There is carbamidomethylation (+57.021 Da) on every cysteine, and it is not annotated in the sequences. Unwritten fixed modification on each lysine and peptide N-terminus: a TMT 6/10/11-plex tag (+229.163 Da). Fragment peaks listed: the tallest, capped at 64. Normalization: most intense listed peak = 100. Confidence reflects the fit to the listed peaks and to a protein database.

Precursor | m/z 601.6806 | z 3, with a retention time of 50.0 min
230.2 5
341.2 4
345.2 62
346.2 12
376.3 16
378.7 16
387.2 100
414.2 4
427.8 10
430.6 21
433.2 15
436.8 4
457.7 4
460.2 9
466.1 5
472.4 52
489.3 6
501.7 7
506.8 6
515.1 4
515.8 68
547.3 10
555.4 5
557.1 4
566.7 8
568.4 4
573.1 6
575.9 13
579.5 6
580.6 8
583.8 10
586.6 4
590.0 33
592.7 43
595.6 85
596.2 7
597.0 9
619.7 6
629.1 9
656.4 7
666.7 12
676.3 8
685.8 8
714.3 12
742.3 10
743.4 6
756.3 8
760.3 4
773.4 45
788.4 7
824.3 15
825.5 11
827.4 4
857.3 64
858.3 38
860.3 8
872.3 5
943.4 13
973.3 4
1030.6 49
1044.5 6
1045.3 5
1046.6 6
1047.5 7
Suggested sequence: TLIVSEASPENGK - almost certain
Monoisotopic mass: 1802.0191 Da
Mass error: +0.5 ppm
Bond coverage: 8 of 12
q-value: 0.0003
Order not fixed by the main ion series: T1-V4, S5-E6
Marked peaks: y5++ (387.2); parent-H2O+++ (595.6); b8++ (515.8); b7++ (472.4); b8+ (1030.6); y5+ (773.4); y6++ (430.6); y1+ (376.3); y2+ (433.2); b7+ (943.4); b12++ (714.3); b6-H2O++ (427.8); y3+ (547.3); b10++ (629.1); b11++ (685.8); y6+ (860.3); y4+ (676.3); b4+ (656.4); b8-H2O++ (506.8); b9-H2O++ (555.4); y7++ (466.1); b6+ (872.3); b6++ (436.8)

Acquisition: Biological source: Mus musculus. Enzyme: trypsin. Fragmentation: CID. Fragments were measured at unit resolution, so match them within 0.5 m/z.